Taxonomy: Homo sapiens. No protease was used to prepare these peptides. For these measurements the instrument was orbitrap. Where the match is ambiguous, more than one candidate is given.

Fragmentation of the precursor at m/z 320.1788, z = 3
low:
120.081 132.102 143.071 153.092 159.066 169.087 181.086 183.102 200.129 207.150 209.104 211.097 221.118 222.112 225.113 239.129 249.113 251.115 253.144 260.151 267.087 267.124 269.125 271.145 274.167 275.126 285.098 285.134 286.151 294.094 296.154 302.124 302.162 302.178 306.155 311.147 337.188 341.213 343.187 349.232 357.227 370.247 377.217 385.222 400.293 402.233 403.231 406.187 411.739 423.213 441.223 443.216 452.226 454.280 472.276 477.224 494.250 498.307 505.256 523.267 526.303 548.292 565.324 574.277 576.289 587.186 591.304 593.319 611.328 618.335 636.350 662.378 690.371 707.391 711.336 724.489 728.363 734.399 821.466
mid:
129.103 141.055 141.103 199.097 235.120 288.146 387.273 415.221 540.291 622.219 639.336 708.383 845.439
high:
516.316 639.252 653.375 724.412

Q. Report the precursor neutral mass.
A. 957.515 Da, obtained as 3 × (m/z − 1.00728).

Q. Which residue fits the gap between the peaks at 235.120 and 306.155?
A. Gap 71.035: alanine (A), residue mass 71.037.

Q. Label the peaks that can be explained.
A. 132.102 = y1 +L | 387.273 = y3 +RV | 516.316 = y4 +E | 653.375 = y5 +H | 724.412 = y6 +A | 821.466 = y7 +P | 235.120 = b2 +HP | 306.155 = b3 +A | 443.216 = b4 +H | 222.112 = b4(2+) | 728.363 = b6 +ER | 370.247 = y3-17 | 498.307 = y4-18 | 636.350 = y5-17 | 707.391 = y6-17 | 402.233 = y7-18(2+) | 288.146 = b3-18 | 711.336 = b6-17 | 415.221 = a4 | 385.222 = int ERV | 423.213 = int HER | 494.250 = int AHER | 591.304 = int PAHER | 690.371 = int PAHERV

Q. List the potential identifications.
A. HPAHERVL (near certain)

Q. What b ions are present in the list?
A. b2, b3, b4 and b6.

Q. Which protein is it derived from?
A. Coatomer subunit beta (COPB1, P53618), residues 311 to 318.

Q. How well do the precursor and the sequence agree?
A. The mass error is +0.1 ppm, as the calculated m/z is 320.1788.